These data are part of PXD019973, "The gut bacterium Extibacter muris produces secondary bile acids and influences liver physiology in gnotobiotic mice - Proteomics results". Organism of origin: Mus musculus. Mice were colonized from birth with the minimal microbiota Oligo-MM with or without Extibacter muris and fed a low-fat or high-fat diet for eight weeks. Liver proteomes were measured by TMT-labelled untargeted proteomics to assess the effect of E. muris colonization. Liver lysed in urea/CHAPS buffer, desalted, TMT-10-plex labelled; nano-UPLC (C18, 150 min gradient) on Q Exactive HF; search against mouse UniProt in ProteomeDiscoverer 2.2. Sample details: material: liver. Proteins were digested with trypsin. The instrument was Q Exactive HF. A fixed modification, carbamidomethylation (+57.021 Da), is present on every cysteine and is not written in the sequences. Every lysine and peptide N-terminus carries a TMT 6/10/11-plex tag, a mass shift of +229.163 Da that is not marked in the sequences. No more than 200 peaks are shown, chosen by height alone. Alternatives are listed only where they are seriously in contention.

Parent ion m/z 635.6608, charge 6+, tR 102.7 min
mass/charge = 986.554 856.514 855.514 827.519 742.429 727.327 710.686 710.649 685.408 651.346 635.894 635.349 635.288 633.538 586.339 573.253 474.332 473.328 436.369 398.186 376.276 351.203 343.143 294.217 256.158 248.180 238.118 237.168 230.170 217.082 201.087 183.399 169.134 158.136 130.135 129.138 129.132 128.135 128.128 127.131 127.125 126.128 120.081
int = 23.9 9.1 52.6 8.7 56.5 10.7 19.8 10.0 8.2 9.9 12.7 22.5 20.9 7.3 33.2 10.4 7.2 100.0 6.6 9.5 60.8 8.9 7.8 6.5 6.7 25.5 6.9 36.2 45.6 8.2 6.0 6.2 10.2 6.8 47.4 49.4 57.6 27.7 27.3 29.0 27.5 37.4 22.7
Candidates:
1. IQDVGLMPMGGMVPGPVSAAAPASEAAEEEDVPK [tentative, 60%]
Interpreted peaks: 126.128 tag reporter, 127.125 tag reporter, 127.131 tag reporter, 128.128 tag reporter, 128.135 tag reporter, 129.132 tag reporter, 129.138 tag reporter, 130.135 tag reporter, 201.087 internal-EA, 217.082 internal-SE, 230.170 tag ion, 237.168 y2++, 343.143 internal-PMGG, 351.203 internal-VPGP, 376.276 y1, 473.328 y2, 474.332 y2 isotope, 573.253 internal-PMGGMV, 586.339 b3, 685.408 b4, 742.429 b5, 827.519 a6, 855.514 b6, 856.514 b6 isotope, 986.554 b7